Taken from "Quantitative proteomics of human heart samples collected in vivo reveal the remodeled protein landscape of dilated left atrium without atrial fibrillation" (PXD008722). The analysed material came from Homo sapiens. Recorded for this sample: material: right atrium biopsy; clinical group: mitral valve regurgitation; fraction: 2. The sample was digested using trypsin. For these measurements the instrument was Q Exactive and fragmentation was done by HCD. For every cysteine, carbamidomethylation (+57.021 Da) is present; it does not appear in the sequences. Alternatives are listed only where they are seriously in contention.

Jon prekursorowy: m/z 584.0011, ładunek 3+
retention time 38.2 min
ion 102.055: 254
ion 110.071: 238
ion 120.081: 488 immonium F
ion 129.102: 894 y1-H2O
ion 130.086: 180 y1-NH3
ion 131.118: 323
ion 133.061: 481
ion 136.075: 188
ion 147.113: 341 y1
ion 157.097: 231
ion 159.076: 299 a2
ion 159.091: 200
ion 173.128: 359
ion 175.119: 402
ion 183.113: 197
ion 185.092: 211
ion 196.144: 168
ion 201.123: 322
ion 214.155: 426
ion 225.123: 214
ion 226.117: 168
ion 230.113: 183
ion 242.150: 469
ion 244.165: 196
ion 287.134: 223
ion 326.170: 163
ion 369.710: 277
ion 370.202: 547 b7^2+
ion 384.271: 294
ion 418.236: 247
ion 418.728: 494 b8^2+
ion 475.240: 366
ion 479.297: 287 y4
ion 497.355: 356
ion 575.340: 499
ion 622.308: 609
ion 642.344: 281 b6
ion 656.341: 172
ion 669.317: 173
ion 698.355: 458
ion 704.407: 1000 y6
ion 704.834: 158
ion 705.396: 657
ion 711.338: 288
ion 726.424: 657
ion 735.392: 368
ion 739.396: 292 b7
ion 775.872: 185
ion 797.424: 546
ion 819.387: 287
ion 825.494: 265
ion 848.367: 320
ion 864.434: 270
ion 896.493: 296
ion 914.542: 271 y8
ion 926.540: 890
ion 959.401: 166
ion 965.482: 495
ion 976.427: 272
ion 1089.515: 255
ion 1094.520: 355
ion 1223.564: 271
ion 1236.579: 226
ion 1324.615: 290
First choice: GQ(deam)DIKVPPPLPQFGKK
Conf.: 0.75
Observed mass: 1748.981 Da